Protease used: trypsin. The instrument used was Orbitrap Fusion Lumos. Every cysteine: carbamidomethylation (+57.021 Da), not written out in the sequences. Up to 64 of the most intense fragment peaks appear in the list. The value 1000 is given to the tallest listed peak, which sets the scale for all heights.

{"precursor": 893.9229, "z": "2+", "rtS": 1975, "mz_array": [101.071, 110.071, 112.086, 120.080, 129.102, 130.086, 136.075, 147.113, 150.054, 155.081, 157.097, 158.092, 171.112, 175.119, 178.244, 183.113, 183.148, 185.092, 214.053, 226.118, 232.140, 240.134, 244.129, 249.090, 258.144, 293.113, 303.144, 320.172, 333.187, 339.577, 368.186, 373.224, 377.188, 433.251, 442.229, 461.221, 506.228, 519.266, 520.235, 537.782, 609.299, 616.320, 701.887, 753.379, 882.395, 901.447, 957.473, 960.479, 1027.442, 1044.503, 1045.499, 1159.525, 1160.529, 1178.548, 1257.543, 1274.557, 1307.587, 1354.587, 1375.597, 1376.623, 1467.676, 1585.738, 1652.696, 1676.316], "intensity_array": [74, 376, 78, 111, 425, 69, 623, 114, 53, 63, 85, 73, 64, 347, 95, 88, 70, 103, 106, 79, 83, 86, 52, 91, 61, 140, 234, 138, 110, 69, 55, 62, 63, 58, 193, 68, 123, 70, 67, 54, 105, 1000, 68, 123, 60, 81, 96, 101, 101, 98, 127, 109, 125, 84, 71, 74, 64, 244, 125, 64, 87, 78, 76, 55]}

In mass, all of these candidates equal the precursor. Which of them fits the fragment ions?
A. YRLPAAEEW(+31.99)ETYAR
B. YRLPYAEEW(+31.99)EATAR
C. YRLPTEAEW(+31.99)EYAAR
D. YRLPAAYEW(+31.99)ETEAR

C, that is, YRLPTEAEW(+31.99)EYAAR. Matched b and y ion counts: 6 for A, 6 for B, 11 for C and 6 for D.

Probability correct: 90%
Peak assignments: immonium R-NH3 (112.086); immonium Y (136.075); y1-NH3 (158.092); y1 (175.119); b2-NH3 (303.144); b2 (320.172); b3 (433.251); y5 (609.299); b8 (960.479); y8 (1027.442); b9-H2O (1160.529); b9 (1178.548); y10 (1257.543); b10 (1307.587); y11 (1354.587); y12 (1467.676)